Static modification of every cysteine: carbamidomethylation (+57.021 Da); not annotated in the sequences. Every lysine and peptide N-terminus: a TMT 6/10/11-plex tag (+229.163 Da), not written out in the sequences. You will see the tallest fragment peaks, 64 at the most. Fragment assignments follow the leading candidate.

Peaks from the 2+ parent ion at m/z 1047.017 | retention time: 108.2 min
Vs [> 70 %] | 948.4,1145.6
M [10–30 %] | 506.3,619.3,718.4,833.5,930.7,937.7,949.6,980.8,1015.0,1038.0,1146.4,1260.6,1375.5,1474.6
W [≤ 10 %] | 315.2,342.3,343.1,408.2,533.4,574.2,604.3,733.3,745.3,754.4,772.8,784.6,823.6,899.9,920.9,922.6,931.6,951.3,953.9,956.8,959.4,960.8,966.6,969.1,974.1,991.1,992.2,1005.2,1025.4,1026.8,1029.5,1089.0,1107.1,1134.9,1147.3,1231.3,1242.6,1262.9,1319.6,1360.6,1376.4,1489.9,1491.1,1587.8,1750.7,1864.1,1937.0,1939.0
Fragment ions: y5 533.4 | y6 +A 604.3 | y7 +E 733.3 | y11 1145.6 | y12 +D 1260.6 | y13 +D 1375.5 | y14 +V 1474.6 | y15 +L 1587.8 | y16 +Y 1750.7 | b2 +LY 506.3 | b3 +L 619.3 | b4 +V 718.4 | b5 +D 833.5 | b6 +D 948.4 | b10 1360.6 | b11 +E 1489.9 | y12-H2O 1242.6 | b6-H2O 930.7 | a1 315.2 | p-H2O++ 1038.0 | b6-H2O isotope 931.6 | b6 isotope 949.6 | y11 isotope 1146.4 | y13 isotope 1376.4
Leading candidate: LYLVDDGPEEEAATEGR
Probability correct: 0.99
Explained intensity: 66%
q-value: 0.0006
Species: Paratrimastix pyriformis
Observed mass: 2092.019 Da

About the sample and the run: The material is from Paratrimastix pyriformis. The sample: material: cells; tmt channels: differential centrifugation subcellular fractions (LOPIT). Peptides were produced with trypsin as the protease. Instrument = Orbitrap Fusion; fragmentation = CID. Fragment tolerance: 0.5 m/z.